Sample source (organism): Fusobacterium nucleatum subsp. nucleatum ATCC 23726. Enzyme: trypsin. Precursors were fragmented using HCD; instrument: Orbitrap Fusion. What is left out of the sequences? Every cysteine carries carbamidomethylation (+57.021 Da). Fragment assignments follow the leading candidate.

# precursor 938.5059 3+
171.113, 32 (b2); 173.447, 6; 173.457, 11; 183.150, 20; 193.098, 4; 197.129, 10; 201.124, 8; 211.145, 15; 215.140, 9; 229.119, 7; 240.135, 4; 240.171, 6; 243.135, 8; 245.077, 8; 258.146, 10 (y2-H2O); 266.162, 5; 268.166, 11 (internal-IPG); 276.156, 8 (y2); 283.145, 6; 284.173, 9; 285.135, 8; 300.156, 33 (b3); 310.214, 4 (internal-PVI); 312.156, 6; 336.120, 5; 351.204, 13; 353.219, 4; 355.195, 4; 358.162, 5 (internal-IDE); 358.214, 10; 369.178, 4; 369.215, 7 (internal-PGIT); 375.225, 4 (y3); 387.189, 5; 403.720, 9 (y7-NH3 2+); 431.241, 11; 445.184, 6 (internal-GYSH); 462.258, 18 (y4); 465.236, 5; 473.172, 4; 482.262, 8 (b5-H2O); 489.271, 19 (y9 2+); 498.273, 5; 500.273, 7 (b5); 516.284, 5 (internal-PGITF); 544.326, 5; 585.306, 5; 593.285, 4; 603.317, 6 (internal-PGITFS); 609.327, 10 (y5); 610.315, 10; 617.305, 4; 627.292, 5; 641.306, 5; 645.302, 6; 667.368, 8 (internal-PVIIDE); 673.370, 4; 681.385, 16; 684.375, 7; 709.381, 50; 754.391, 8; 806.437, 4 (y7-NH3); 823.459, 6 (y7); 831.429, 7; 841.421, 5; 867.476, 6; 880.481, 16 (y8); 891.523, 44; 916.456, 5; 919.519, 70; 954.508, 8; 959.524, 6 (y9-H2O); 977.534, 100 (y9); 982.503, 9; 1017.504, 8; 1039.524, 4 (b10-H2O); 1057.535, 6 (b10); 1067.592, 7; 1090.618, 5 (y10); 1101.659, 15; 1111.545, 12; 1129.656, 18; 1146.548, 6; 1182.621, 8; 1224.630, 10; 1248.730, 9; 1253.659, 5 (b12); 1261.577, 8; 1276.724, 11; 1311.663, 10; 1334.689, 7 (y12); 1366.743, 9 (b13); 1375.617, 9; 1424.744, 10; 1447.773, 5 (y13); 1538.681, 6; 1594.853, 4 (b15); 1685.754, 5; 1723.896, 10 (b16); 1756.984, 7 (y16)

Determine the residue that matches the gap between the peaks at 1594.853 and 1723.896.
The distance between the peaks is 129.043, which fits the residue mass of glutamate (E), 129.043.

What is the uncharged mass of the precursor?
2812.496 Da = 3 × (m/z − 1.00728).

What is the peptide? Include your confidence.
GLEISLGYSHPVIIDEIPGITFSVEK
Posterior probability: 0.95

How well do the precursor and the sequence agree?
That is an error of +2.1 ppm, since the calculated m/z is 938.5039.

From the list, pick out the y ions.
y2, y3, y4, y5, y7, y8, y9, y10, y12, y13 and y16.